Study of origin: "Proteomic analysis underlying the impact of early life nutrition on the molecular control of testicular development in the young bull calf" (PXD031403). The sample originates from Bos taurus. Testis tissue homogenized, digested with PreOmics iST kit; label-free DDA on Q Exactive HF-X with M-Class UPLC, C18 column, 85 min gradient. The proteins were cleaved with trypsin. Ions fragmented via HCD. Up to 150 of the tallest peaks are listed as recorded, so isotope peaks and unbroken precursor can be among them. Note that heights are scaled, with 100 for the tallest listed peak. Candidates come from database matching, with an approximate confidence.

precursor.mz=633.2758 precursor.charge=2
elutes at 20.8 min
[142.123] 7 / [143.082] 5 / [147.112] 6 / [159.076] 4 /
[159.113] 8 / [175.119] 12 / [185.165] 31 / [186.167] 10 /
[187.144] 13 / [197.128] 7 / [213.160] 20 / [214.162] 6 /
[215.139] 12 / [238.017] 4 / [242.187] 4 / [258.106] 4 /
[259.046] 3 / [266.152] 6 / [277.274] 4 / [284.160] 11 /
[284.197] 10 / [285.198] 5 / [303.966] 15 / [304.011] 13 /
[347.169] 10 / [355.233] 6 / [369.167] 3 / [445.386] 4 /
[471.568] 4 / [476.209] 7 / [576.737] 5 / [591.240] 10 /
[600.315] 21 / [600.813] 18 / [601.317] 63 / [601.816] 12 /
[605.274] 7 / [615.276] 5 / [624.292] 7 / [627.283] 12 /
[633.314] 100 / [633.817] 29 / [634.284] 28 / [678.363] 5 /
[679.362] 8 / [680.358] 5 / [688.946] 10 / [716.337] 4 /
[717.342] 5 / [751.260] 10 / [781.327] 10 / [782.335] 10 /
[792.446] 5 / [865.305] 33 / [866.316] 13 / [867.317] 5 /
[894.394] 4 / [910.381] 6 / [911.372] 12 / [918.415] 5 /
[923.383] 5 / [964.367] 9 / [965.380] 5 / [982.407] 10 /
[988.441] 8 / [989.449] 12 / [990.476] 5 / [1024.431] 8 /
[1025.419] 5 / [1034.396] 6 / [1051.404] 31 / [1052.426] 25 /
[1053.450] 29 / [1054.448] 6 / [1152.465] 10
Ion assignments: 175.12 (y1); 187.14 (a2); 197.13 (b2-H2O); 215.14 (b2); 284.16 (b3-H2O); 347.17 (y3); 476.21 (y4); 576.74 (y10(2+)); 591.24 (y5); 751.26 (y6); 865.31 (y7); 866.32 (y7 13C); 867.32 (y7 13C2); 964.37 (y8); 1034.40 (y9-NH3); 1051.40 (y9); 1152.47 (y10)
Match: LTSVNC[+57.0215]DEGDR
Estimated probability: 99%
Mods: carbamidomethylation on C6
Chemical formula: C48H80N16O22S
Neutral mass: 1264.537 Da